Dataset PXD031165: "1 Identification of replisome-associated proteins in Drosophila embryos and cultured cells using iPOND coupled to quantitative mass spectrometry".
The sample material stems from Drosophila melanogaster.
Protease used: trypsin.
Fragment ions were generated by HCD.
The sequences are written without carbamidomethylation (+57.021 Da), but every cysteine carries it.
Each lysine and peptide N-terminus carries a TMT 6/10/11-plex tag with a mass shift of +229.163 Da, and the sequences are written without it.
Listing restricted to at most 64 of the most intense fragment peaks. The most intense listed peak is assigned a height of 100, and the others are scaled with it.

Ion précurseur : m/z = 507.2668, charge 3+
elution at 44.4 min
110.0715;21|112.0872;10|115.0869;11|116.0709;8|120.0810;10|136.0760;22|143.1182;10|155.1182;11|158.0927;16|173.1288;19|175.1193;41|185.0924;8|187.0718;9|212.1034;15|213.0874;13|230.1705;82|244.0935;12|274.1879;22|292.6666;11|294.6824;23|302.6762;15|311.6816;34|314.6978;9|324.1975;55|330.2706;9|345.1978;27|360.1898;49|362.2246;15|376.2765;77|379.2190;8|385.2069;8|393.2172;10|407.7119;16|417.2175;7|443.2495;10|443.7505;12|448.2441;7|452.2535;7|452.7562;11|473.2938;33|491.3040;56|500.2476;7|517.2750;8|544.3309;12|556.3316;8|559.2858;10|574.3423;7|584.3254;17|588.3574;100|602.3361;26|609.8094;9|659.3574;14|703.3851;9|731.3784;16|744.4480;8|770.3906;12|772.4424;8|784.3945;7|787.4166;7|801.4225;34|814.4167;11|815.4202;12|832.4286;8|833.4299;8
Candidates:
1. MSRDNAVNEVR (prob. 0.99)
Mods: only the fixed ones
Formula: C58[13C]4H107N20[15N]O21S
Precursor error: +0.7 ppm
Explained intensity: 26%
Bonds covered: 7 of 10
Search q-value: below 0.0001
Protein: polyribonucleotide nucleotidyltransferase (PNPase, Q5U1D1)
Organism: Drosophila melanogaster
Residues whose order the peaks leave open: M1-S2, N5-V7
Fragment assignments: 112.09: Imm-R-NH3, 158.09: y1-NH3+, 175.12: y1+, 230.17: tag ion, 274.19: y2+, 302.68: b3++, 360.19: b4++, 448.24: b2+, 500.25: y4-NH3+, 517.28: y4+, 559.29: b8++, 784.39: y7-NH3+, 801.42: y7+